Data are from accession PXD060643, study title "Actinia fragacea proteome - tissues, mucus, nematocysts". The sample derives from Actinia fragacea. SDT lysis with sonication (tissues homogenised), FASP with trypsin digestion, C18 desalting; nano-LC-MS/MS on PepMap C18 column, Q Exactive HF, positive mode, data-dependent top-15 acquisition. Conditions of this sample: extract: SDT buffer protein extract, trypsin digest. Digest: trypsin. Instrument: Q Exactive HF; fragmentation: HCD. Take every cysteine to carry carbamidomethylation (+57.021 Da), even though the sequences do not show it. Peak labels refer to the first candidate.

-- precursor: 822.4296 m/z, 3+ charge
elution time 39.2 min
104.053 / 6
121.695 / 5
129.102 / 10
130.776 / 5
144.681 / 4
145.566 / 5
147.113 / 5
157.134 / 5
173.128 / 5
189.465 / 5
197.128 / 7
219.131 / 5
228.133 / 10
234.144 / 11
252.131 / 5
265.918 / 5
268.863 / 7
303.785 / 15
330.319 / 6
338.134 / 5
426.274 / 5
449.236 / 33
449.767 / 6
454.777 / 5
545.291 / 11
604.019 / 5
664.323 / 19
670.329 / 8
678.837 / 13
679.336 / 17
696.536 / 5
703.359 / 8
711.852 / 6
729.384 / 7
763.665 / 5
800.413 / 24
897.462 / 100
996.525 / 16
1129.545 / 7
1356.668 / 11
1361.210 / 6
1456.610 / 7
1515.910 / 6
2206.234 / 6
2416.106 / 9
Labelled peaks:
ion	m/z
y1 +K	147.11
y2 +S	234.14
y5 +PVD	545.29
y7 +SA	703.36
y8 +P	800.41
y9 +P	897.46
y9^2	449.24
y10 +V	996.53
b2 +IN	228.13
b7	729.38
b13	1356.67
b13^2	678.84
y1-H2O	129.10
y14-NH3^2	711.85
b13-NH3^2	670.33
VP internal	197.13
b13^2 iso1	679.34
Possible identities:
1) INSNTAKPSISNEIVPPSAPVDSK (0.90)
Chemical formula: C106H177N29O38 | Calculated mass: 2464.2809 Da | Explained intensity: 62% | Neutral mass: 2464.267 Da | Specificity: one end was not made by the enzyme